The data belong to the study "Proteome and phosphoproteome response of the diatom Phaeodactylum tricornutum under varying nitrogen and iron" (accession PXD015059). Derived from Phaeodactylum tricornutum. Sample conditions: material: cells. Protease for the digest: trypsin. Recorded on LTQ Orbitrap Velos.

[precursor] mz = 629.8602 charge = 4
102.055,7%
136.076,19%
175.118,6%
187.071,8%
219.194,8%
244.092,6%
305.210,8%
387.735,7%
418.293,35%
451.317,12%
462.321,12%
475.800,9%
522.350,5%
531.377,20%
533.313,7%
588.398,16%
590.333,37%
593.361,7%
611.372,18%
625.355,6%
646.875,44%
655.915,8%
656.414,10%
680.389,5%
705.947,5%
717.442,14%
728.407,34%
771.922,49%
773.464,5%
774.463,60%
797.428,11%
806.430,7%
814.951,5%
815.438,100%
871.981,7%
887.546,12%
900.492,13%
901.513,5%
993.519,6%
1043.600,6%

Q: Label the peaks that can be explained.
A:
102.055	imm(E)
136.076	imm(Y)
175.118	y1
187.071	GE internal
244.092	GEG internal
305.210	whole tag
418.293	b1
475.800	y5++
531.377	b2
533.313	y6++
588.398	b3
590.333	y7++
625.355	precursor-H2O++++
646.875	y8++
717.442	b4
728.407	y9++
771.922	y10++
774.463	b5
806.430	y11-H2O++
815.438	y11++
871.981	y12++
887.546	b6
900.492	y13++
993.519	y15++
1043.600	b8-H2O

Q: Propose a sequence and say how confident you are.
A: {"(itraq8)-LLGEGLSSYLNDTEK(itraq8)LR": 0.99}

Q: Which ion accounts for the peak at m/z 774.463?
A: The ion observed at m/z 774.463 is b5. It represents the first 5 residues (LLGEG), charge 1+.

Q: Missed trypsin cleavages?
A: 1, after K15.

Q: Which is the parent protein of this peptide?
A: AAA+ ATPase domain-containing protein (PHATRDRAFT_44478, B7FU93), residues 215 to 231.

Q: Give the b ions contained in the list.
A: b1, b2, b3, b4, b5 and b6.